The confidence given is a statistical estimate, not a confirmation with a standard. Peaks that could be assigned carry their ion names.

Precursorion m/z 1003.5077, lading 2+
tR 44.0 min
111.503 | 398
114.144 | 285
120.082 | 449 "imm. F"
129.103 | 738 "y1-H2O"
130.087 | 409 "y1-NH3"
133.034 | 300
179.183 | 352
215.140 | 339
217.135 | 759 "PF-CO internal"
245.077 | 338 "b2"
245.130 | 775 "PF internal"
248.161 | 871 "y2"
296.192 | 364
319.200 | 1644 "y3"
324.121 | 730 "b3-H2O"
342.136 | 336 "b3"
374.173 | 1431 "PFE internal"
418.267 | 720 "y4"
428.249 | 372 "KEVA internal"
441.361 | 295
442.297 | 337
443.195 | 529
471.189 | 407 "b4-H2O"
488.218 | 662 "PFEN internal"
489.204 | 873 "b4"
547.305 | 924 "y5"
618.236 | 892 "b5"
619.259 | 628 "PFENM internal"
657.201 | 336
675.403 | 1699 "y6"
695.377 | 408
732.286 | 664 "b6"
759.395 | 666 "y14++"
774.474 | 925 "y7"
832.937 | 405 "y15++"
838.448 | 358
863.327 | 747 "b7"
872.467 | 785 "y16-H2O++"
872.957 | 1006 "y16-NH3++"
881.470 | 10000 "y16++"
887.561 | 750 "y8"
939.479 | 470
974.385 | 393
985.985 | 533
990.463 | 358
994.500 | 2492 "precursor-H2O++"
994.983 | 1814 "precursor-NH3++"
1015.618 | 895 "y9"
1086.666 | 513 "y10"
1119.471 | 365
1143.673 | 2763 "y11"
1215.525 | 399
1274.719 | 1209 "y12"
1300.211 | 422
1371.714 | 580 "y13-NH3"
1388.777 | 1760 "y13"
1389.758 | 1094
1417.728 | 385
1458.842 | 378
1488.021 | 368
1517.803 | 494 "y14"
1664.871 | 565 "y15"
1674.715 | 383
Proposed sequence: EDPFENMGAQLVKEVATK
Chance of being right: 99%
Calculated mass: 2004.9826 Da | Mass error: +9.1 ppm | Explained intensity: 82% | Cleavages seen: 15 of 17 | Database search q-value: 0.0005 | Precursor neutral mass: 2005.001 Da | Cleavage: one end was not made by the enzyme | Residues whose order the peaks leave open: E1-D2, T17-K18

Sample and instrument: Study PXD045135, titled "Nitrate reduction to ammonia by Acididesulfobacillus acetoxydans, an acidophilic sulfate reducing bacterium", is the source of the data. The biological source of the sample is Acididesulfobacillus acetoxydans. Experimental condition: strain: DSM 29876; material: cells; medium: anoxic basal medium with glycerol and yeast extract; time: mid-exponential phase; treatment: sulfate as electron acceptor (20 mM sulfate). Digestion was done with trypsin. The peptide ions were fragmented by HCD; the mass spectrometer was Orbitrap Exploris 480.